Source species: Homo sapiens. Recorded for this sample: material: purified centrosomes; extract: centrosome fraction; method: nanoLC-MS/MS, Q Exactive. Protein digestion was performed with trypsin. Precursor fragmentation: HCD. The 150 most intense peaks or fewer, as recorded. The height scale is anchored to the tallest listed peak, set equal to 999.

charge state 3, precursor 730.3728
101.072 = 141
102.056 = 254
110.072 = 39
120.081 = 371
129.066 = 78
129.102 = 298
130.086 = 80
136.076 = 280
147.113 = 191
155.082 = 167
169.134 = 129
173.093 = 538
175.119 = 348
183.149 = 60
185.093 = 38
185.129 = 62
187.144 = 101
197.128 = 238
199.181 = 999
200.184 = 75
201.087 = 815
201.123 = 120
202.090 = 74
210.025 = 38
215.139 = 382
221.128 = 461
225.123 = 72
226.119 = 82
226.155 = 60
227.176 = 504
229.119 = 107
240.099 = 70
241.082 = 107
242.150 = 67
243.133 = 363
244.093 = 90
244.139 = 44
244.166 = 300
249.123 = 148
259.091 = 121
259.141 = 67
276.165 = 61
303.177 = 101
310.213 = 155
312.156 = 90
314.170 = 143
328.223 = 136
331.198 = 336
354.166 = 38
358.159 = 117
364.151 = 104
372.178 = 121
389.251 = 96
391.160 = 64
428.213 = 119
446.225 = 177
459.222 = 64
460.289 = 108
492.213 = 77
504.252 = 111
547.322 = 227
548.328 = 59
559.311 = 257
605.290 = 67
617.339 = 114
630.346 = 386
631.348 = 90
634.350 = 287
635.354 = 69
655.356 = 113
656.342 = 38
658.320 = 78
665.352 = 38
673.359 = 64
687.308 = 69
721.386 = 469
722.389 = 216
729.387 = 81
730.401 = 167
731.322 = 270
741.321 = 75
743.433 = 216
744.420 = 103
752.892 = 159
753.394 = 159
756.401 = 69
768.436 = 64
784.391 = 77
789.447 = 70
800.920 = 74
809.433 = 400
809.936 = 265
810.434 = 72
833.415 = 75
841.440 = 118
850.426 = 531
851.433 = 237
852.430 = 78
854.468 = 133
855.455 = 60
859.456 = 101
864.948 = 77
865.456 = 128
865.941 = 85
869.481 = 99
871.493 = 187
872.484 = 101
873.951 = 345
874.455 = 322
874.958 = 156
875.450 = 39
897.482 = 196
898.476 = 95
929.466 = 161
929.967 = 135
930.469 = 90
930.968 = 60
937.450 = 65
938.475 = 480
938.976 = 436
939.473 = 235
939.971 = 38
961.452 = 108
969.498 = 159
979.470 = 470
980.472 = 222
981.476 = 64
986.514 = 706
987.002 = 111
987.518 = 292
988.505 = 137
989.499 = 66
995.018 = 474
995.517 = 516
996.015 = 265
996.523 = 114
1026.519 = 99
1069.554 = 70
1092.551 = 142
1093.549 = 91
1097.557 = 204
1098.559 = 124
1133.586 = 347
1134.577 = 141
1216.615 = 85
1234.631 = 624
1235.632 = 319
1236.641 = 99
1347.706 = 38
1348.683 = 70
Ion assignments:
175.119 y(1) +R
276.165 y(2) +T
389.251 y(3) +L
460.289 y(4) +A
547.322 y(5) +S
634.350 y(6) +S
721.386 y(7) +S
850.426 y(8) +E
979.470 y(9) +E
1092.551 y(10) +L
1348.683 y(12) +QQ
752.892 y(13) 2+ +R
809.433 y(14) 2+ +L
873.951 y(15) 2+ +E
938.475 y(16) 2+ +E
995.018 y(17) 2+ +L
201.087 b(2) +AE
314.170 b(3) +L
841.440 b(7)
969.498 b(8) +Q
1097.557 b(9) +Q
259.141 y(2)-NH3
961.452 y(9)-H2O
800.920 y(14)-NH3 2+
864.948 y(15)-H2O 2+
929.466 y(16)-H2O 2+
986.514 y(17)-NH3 2+
173.093 a(2)
354.166 internal ELE-H2O
372.178 internal ELE
101.072 Imm-Q
102.056 Imm-E
202.090 b(2) iso1
548.328 y(5) iso1
635.354 y(6) iso1
722.389 y(7) iso1
753.394 y(13) 2+ iso1
809.936 y(14) 2+ iso1
810.434 y(14) 2+ iso2
851.433 y(8) iso1
852.430 y(8) iso2
865.456 y(15)-H2O 2+ iso1
874.455 y(15) 2+ iso1
874.958 y(15) 2+ iso2
929.967 y(16)-H2O 2+ iso1
930.469 y(16)-H2O 2+ iso2
930.968 y(16)-H2O 2+ iso3
938.976 y(16) 2+ iso1
939.473 y(16) 2+ iso2
939.971 y(16) 2+ iso3
980.472 y(9) iso1
981.476 y(9) iso2
995.517 y(17) 2+ iso1
996.015 y(17) 2+ iso2
996.523 y(17) 2+ iso3
1093.549 y(10) iso1
1098.559 b(9) iso1
Peptide: AELEELRQQLEESSSALTR, very high, 99%
Formula: C90H153N27O36
Theoretical neutral mass: 2188.0972 Da
Mass error: -0.3 ppm
Protein match: Centrosomal protein of 131 kDa (CEP131, Q9UPN4)
Organism: Homo sapiens
Observed mass: 2188.097 Da
Order not fixed by the main ion series: A1-E2